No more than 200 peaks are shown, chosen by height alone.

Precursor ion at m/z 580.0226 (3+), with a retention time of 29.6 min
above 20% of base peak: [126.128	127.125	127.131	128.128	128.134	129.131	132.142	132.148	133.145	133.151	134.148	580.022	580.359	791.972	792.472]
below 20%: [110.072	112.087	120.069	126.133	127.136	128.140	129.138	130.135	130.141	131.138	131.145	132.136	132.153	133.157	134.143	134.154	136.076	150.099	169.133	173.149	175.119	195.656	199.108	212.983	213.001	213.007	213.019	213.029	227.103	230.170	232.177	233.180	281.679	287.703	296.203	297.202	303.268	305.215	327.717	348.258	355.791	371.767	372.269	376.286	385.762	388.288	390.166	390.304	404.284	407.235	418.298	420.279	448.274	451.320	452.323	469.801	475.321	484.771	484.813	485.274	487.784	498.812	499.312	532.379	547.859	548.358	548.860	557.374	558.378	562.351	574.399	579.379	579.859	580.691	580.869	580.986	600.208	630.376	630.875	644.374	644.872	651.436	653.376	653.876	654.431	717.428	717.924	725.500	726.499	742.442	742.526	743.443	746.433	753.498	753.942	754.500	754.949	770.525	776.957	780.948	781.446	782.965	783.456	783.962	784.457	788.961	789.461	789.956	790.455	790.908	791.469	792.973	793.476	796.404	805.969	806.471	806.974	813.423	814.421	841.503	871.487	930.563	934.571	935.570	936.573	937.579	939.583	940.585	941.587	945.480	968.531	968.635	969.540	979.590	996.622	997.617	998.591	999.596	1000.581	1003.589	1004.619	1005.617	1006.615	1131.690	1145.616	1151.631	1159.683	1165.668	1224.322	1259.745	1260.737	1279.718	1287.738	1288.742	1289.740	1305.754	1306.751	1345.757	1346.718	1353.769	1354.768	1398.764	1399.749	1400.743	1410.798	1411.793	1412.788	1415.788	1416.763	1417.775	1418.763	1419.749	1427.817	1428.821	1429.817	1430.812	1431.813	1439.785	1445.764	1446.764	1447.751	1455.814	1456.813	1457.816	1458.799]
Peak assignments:
112.087 imm(R-NH3)
126.128 reporter
126.133 reporter
127.125 reporter
127.131 reporter
127.136 reporter
128.128 reporter
128.134 reporter
128.140 reporter
129.131 reporter
129.138 reporter
130.135 reporter
130.141 reporter
131.138 reporter
131.145 reporter
132.136 reporter
132.142 reporter
132.148 reporter
132.153 reporter
133.145 reporter
133.151 reporter
133.157 reporter
134.143 reporter
134.148 reporter
134.154 reporter
136.076 imm(Y)
281.679 y2-NH3++
287.703 b2++
305.215 cleaved tag
327.717 b3-NH3++
385.762 b4++
390.166 internal PEY
390.304 a1
418.298 b1
451.320 y1
452.323 y1 13C
484.771 y5++
485.274 y5++ 13C
498.812 b6++
499.312 b6++ 13C
557.374 b2-NH3
558.378 b2-NH3 13C
562.351 y2-NH3
574.399 b2
580.022 parent+++
580.359 parent+++ 13C
580.691 parent+++ 13C2
644.374 b8++
644.872 b8++ 13C
654.431 b3-NH3
742.442 y3
742.526 a4
743.443 y3 13C
753.498 b4-NH3
754.500 b4-NH3 13C
770.525 b4
871.487 y4
968.531 y5
969.540 y5 13C
979.590 b6-NH3
996.622 b6
1131.690 a7
1159.683 b7
1259.745 a8
1287.738 b8
1288.742 b8 13C
1289.740 b8 13C2
Peptide call: [+304.2071]-IRPVPEYQK[+304.2071]
ID confidence: near certain
Elemental formula: C68[13C]14H134N16[15N]4O20
Monoisotopic mass: 1737.0434 Da
Error: +1.5 ppm
Backbone bonds with an ion: 7 of 8
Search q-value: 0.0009
Protein: Alkyldihydroxyacetonephosphate synthase, peroxisomal (AGPS, O00116)
Protein positions: 381-389
Order not shown by the fragments: P3-V4

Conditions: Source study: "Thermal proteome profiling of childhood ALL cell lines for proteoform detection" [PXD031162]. Sample source (organism): Homo sapiens. Recorded for this sample: material: cells; health: childhood B cell precursor acute lymphoblastic leukemia; extract: soluble protein after heat treatment; fraction: 56. Protein cleavage by trypsin. Fragmentation was carried out by HCD, with Q Exactive HF as the instrument.